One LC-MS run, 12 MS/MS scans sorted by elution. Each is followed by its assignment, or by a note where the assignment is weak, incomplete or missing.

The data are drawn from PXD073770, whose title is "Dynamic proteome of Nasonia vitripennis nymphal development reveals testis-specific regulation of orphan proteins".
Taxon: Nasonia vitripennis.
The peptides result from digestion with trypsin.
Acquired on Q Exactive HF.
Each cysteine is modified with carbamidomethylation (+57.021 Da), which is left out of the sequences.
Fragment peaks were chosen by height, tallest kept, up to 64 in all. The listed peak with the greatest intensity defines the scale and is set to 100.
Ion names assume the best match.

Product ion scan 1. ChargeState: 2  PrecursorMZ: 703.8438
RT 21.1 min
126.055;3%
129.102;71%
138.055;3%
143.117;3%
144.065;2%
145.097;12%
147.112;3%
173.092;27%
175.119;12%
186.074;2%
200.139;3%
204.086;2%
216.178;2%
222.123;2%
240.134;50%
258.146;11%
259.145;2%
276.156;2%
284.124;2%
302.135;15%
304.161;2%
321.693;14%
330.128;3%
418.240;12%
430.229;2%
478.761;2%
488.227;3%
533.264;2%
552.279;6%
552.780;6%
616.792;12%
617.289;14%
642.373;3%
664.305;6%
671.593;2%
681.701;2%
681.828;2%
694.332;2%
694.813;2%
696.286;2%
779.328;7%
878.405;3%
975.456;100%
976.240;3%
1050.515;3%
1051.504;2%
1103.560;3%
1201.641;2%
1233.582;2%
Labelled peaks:
y1+ +R	175.119
y4+ +ATA	418.240
y5+ +D	533.264
y6+ +M	664.305
y7+ +D	779.328
y8+ +V	878.405
y9+ +P	975.456
y9++	488.227
y10+ +K	1103.560
y10++	552.279
y11++ +E	616.792
b2+ +TA	173.092
b3+ +E	302.135
b4+ +K	430.229
b3-H2O+	284.124
a2+	145.097
parent-NH3++	694.332
int. EK-H2O	240.134
int. EK	258.146
y10++ iso1	552.780
y11++ iso1	617.289
ID: TAEKPVDMDATAR picked at isotope +2 (secure)

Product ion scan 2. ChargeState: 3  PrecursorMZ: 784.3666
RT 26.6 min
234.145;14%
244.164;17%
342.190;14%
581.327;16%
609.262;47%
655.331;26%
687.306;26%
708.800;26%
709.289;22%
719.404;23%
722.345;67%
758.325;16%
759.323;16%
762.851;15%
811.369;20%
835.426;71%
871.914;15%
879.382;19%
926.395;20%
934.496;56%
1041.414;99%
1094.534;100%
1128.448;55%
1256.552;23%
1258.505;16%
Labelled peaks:
y2+ +SK	234.145
y5+ +CQS	609.262
y6+ +L	722.345
y7+ +L	835.426
y8+ +V	934.496
y9+ +C	1094.534
y11++ +SK	655.331
b3+ +ANR	342.190
b7+	811.369
b8+ +D	926.395
b9+ +D	1041.414
b10+ +S	1128.448
b11+ +K	1256.552
b12++ +C	708.800
b13++ +V	758.325
ID: ANRPQEDDDSKCVLLCQSSK picked at isotope +1 (secure)

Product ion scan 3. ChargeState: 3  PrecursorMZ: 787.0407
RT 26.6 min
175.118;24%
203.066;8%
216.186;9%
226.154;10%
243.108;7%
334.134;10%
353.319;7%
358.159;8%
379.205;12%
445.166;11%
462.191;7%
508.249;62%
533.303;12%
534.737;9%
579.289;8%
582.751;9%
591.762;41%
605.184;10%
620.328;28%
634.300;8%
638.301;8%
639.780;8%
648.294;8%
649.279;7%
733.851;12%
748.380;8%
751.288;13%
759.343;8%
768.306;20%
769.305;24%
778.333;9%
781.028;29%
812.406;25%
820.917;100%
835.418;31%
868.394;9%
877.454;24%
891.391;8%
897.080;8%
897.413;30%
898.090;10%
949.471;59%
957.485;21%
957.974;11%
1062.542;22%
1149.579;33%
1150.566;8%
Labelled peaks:
y1+ +R	175.118
y5+	533.303
y6+ +S	620.328
y8+ +SQ	835.418
y9+ +N	949.471
y10+ +I	1062.542
y11+ +S	1149.579
y15++	820.917
y16++ +I	877.454
y17++ +C	957.485
b2+ +SD	203.066
b4+ +NQ	445.166
y15-NH3++	812.406
b11-H2O++	639.780
parent-NH3+++	781.028
int. PK	226.154
int. NQ	243.108
int. PKEHS	579.289
ID: SDNQCIPKEHSINSQSGLTSR picked at isotope +1 (probable)

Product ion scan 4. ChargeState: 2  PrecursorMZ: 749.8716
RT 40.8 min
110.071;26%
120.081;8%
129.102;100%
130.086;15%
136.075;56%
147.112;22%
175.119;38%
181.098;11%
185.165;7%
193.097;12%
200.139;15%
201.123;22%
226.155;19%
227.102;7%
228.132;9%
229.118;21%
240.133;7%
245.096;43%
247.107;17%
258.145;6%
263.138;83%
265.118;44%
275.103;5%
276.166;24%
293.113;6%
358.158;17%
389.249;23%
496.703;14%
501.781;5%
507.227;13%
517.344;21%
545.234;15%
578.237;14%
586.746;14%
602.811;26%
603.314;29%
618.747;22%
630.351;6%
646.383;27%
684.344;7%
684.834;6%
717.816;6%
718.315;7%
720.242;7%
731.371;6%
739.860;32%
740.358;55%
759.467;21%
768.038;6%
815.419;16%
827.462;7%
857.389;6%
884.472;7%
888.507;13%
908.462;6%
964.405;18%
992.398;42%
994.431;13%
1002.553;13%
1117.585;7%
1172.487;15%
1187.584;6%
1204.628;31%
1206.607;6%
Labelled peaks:
y1+ +R	175.119
y2+ +T	276.166
y3+ +I	389.249
y4+ +K	517.344
y5+ +E	646.383
y6+ +L	759.467
y7+ +E	888.507
y8+ +N	1002.553
y8++	501.781
y9+ +D	1117.585
y10+ +S	1204.628
y10++	602.811
y11++ +Y	684.344
b2+ +EY	293.113
y10-NH3+	1187.584
b2-H2O+	275.103
b6-H2O+	720.242
a2+	265.118
parent-H2O++	739.860
parent-NH3++	740.358
imm Y	136.075
y10++ iso1	603.314
ID: EYSDNELEKITR picked at isotope +2 (secure)

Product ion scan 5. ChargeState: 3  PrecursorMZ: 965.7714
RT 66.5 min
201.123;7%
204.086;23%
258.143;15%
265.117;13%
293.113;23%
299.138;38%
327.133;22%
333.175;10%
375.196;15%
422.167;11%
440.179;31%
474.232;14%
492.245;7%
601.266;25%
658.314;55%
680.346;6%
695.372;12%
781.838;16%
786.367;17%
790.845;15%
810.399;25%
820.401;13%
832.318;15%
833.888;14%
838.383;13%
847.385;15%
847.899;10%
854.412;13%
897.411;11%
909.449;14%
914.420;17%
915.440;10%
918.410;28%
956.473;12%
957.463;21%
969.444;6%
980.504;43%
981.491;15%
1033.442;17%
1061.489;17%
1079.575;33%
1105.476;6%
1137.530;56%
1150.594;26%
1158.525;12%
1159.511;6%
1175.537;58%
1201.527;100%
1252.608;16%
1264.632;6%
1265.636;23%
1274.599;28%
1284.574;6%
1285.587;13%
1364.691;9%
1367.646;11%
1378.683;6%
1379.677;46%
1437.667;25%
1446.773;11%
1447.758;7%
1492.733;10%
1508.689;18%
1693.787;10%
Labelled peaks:
y8+	918.410
y9+ +D	1033.442
y11+ +PA	1201.527
y11++	601.266
y23++	1284.574
b2+ +YY	327.133
b13++	790.845
b14+ +I	1693.787
b14++	847.385
y6-H2O+	786.367
y8-CH4SO+	854.412
y9-CH4SO+	969.444
y11-CH4SO+	1137.530
y18-NH3++	981.491
b13-H2O++	781.838
b14-H2O++	838.383
a2+	299.138
ID: YYAGWCDKIHGQTIPADGGFFSM(ox)TR picked at isotope +1 (uncertain)

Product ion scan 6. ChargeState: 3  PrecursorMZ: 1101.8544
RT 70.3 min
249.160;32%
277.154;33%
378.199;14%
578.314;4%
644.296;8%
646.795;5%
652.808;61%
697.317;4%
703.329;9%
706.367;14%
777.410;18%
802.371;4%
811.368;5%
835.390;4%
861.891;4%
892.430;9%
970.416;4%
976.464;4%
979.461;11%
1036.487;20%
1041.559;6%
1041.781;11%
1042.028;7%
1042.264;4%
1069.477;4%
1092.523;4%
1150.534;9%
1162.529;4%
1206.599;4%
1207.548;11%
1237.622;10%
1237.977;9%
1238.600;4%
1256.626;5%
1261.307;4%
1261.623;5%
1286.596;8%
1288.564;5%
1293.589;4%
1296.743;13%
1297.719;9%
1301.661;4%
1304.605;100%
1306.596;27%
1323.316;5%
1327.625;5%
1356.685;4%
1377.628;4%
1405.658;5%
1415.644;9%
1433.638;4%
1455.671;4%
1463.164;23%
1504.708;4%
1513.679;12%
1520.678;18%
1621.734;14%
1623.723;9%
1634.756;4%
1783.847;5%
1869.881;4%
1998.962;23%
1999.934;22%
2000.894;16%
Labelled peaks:
y6+	578.314
y8+ +GA	706.367
y9+ +A	777.410
y10+ +D	892.430
y12+ +GS	1036.487
y13+ +N	1150.534
y14+ +G	1207.548
y15+ +P	1304.605
y15++	652.808
y16+ +E	1433.638
y17+ +S	1520.678
y30++	1463.164
y31++ +T	1513.679
b2+ +YI	277.154
b3+ +T	378.199
b9+	979.461
b15++	835.390
b17+ +LS	1869.881
b18+ +E	1998.962
b22++	1162.529
b26++	1327.625
y15-H2O+	1286.596
y15-NH3++	644.296
y16-H2O+	1415.644
y29-H2O++	1405.658
y31-H2O++	1504.708
a2+	249.160
ID: YITPFANGDRVGCFALSEPGNGSDAGAASTTAK picked at isotope +1 (secure)

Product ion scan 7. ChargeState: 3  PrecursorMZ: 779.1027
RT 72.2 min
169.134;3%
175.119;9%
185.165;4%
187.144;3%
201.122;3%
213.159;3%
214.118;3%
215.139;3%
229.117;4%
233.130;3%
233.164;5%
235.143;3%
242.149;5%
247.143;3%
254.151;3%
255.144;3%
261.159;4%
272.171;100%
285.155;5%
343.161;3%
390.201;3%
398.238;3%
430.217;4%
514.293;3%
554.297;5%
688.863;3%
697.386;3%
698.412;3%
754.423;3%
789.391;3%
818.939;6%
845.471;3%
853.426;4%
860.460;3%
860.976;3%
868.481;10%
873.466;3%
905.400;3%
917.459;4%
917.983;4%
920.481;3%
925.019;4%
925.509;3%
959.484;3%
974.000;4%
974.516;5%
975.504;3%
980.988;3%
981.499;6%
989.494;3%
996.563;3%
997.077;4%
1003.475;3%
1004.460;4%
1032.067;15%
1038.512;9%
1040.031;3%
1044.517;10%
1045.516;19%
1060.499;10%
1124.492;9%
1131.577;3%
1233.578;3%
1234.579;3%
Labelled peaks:
y1+ +R	175.119
y2+ +P	272.171
y6+	698.412
y17++	996.563
b2+ +ID	229.117
b3+ +N	343.161
b12++	688.863
b14++ +LF	818.939
b15++ +V	868.481
b16++ +I	925.019
b18++ +VD	1032.067
y2-NH3+	255.144
b8-NH3+	920.481
a2+	201.122
int. VI-CO	185.165
int. VI	213.159
int. LF-CO	233.164
int. QL	242.149
int. FV	247.143
int. LF	261.159
ID: IDNPNKVRPVDQLFVIVDPR picked at isotope +1 (probable)

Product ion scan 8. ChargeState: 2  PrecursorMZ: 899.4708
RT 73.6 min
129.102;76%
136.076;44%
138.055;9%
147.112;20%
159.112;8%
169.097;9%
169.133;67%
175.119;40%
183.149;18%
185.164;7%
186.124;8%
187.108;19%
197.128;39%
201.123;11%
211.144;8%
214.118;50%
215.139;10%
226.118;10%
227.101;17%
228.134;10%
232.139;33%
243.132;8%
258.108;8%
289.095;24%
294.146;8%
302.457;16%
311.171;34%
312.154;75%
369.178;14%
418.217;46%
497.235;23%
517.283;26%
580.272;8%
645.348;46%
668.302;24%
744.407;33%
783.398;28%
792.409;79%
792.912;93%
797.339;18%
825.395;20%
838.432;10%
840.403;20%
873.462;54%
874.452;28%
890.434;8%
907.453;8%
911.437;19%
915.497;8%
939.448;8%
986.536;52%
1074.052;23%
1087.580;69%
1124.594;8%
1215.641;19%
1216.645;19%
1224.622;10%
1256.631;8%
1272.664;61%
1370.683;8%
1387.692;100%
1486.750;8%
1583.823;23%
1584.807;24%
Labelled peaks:
y1+ +R	175.119
y2+ +G	232.139
y3+ +W	418.217
y4+ +V	517.283
y5+ +Q	645.348
y6+ +V	744.407
y7+ +E	873.462
y8+ +L	986.536
y9+ +T	1087.580
y10+ +Q	1215.641
y11+ +G	1272.664
y12+ +D	1387.692
y13+ +V	1486.750
y14+ +P	1583.823
y14++	792.409
b2+ +VN	214.118
b3+ +P	311.171
y12-NH3+	1370.683
y14-H2O++	783.398
b3-NH3+	294.146
b9-NH3+	907.453
a2+	186.124
int. PV-CO	169.133
int. PV	197.128
int. TL	215.139
int. VQ	228.134
int. LE	243.132
int. PVD	312.154
int. PVDG	369.178
int. PVDGQ	497.235
y14++ iso1	792.912
y10+ iso1	1216.645
ID: VNPVDGQTLEVQVWGR picked at isotope +1 (secure)

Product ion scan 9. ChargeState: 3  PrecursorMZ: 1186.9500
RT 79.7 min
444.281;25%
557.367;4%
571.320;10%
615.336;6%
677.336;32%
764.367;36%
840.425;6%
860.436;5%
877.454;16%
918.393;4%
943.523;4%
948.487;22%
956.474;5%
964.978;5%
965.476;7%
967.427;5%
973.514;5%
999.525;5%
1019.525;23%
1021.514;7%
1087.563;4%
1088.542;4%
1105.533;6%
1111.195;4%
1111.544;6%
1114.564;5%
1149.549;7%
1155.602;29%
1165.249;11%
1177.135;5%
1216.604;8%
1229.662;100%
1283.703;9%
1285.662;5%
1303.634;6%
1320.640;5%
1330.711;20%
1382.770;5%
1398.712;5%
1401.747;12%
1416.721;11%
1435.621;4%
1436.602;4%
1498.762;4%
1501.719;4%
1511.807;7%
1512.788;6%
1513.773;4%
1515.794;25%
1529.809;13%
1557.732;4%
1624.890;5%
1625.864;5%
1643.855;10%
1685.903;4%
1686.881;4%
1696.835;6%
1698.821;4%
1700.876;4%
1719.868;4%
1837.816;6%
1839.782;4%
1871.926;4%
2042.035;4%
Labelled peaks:
y5+	677.336
y6+ +S	764.367
y7+ +L	877.454
y8+ +A	948.487
y9+ +A	1019.525
y11+ +PI	1229.662
y11++	615.336
y12+ +T	1330.711
y13+ +A	1401.747
y14+ +N	1515.794
y16+ +GI	1685.903
b8+	860.436
b9+ +L	973.514
b10+ +N	1087.563
b11+ +E	1216.604
b12+ +S	1303.634
b13+ +L	1416.721
b14+ +L	1529.809
b15+ +N	1643.855
b16+ +G	1700.876
b18+ +GN	1871.926
b19++ +G	964.978
b20+ +I	2042.035
b20++	1021.514
y14-NH3+	1498.762
b13-H2O+	1398.712
b14-H2O+	1511.807
b14-NH3+	1512.788
b19-NH3++	956.474
b19++ iso1	965.476
ID: INNPAVNHLNESLLNGGNGINATPIAALSPYQNR picked at isotope +2 (probable)

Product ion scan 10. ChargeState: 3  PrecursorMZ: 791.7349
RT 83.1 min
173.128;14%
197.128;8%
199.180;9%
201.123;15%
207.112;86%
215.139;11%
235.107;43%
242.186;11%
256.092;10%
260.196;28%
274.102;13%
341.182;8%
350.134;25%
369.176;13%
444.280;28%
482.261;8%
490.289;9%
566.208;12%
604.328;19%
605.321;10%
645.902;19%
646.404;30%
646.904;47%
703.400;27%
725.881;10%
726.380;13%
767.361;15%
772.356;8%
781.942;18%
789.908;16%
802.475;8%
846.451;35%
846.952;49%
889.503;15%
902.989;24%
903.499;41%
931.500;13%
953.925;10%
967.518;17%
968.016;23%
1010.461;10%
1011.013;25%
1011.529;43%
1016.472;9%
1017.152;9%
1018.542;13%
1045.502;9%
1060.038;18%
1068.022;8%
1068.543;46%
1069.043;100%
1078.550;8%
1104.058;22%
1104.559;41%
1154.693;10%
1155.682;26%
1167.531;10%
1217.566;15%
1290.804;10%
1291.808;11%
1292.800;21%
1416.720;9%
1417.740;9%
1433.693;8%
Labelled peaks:
y2+ +LK	260.196
y4+ +TE	490.289
y5+ +N	604.328
y6+ +V	703.400
y7+ +V	802.475
y8+ +S	889.503
y9+ +E	1018.542
y12++ +RFE	725.881
y13++ +Q	789.908
y14++ +I	846.451
y15++ +I	902.989
y16++ +E	967.518
y17++ +S	1011.013
y18++ +D	1068.543
y19++ +A	1104.058
b2+ +YA	235.107
b3+ +D	350.134
b5+ +SE	566.208
y2-H2O+	242.186
y18-NH3++	1060.038
a2+	207.112
int. ADS-H2O	256.092
int. ADS	274.102
y12++ iso1	726.380
y14++ iso1	846.952
y15++ iso1	903.499
y16++ iso1	968.016
y18++ iso1	1069.043
y19++ iso1	1104.559
ID: YADSEIIQRFEESVVNTELK picked at isotope +3 (secure)

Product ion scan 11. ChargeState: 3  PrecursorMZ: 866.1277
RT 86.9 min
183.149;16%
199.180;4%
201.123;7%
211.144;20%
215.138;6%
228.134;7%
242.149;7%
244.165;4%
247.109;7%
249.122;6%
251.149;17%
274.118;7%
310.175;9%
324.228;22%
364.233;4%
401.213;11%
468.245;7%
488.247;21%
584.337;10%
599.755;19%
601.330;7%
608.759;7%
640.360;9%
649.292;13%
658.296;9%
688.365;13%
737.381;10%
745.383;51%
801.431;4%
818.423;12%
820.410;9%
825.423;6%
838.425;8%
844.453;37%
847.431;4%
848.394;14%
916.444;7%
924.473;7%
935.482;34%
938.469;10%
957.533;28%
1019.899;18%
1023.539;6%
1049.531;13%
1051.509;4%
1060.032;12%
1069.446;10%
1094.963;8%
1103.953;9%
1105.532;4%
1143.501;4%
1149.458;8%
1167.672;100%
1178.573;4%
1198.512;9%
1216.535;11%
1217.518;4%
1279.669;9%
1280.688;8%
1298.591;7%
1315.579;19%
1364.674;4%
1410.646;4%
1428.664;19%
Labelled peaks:
y3+ +PER	401.213
y4+ +S	488.247
y5+ +L	601.330
y6+ +S	688.365
y7+ +G	745.383
y8+ +V	844.453
y9+ +L	957.533
y11+ +PI	1167.672
y11++	584.337
b2+ +VM(ox)	247.109
b10+	1216.535
b10++	608.759
b11+ +V	1315.579
b11++	658.296
b12+ +I	1428.664
b10-H2O+	1198.512
b10-H2O++	599.755
b11-H2O++	649.292
b12-CH4SO+	1364.674
b12-H2O+	1410.646
int. IP-CO	183.149
int. TV	201.123
int. IP	211.144
int. FT	249.122
int. IPI	324.228
ID: VM(ox)EDFKDSFTVIPILVGSLSPER picked at isotope +1 (probable)

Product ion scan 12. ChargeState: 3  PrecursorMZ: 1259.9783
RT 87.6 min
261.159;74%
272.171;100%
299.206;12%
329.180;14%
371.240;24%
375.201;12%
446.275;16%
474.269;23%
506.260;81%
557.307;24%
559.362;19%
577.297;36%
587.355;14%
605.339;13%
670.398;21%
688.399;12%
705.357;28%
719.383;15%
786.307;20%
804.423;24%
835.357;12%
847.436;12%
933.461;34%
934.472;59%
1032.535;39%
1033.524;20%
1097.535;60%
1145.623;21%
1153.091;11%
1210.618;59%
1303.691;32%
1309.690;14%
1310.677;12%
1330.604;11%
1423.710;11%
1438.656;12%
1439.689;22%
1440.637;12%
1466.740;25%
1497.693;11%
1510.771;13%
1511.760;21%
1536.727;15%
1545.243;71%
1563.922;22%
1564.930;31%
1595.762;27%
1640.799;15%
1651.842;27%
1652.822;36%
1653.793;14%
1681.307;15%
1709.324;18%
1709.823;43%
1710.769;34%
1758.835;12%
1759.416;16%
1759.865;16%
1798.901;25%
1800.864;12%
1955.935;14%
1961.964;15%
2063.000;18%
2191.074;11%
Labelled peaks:
y4+	506.260
y5+ +A	577.297
y6+ +Q	705.357
y7+ +V	804.423
y8+ +E	933.461
y9+ +V	1032.535
y10+ +I	1145.623
y12+ +GT	1303.691
y13+ +Y	1466.740
y15+ +GQ	1651.842
y16+ +F	1798.901
y17+ +Y	1961.964
y18+ +T	2063.000
y19+ +K	2191.074
y27++	1545.243
y28++ +T	1595.762
y31++ +GGL	1709.324
b2+ +IF	261.159
b5+ +VGG	474.269
b6+ +L	587.355
b7+ +T	688.399
y27-NH3++	1536.727
b7-H2O+	670.398
a5+	446.275
a6+	559.362
int. GGLT	329.180
y8+ iso1	934.472
y31++ iso1	1709.823
ID: IFVGGLTPDITDEDIKTYFGQYGTIVEVQAPFDK picked at isotope +1 (secure)